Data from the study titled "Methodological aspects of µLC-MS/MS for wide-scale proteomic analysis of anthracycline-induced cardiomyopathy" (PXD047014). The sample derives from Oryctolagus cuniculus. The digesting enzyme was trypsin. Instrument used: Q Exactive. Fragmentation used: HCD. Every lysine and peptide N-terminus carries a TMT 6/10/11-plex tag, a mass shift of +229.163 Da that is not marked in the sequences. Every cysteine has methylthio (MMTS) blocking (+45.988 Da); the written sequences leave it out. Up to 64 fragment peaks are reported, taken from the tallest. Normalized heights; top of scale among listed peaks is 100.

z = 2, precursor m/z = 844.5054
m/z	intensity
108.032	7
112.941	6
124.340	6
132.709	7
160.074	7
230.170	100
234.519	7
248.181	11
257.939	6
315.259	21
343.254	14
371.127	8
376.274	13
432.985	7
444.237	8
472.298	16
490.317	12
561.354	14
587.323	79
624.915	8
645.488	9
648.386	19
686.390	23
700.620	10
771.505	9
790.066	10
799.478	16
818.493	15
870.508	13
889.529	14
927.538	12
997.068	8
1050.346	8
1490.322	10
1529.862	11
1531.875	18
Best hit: IEDVLAGLSANK
Probability correct: 99%
PTMs: only the fixed ones
Formula: C69[13C]8H132N16[15N]2O23
Calculated monoisotopic mass: 1686.9922 Da
Backbone bonds with an ion: 11 of 11
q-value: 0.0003
From protein: Pleckstrin homology domain containing A7 (PLEKHA7, G1TDK5)
Protein's organism: Oryctolagus cuniculus
Observed mass: 1686.996 Da
Order taken from the database: none
Peaks accounted for: 230.17 [cleaved tag], 315.26 [a1], 343.25 [b1], 376.27 [y1], 472.30 [b2], 490.32 [y2], 561.35 [y3], 587.32 [b3], 648.39 [y4], 686.39 [b4], 799.48 [b5], 818.49 [y6], 870.51 [b6], 889.53 [y7], 927.54 [b7]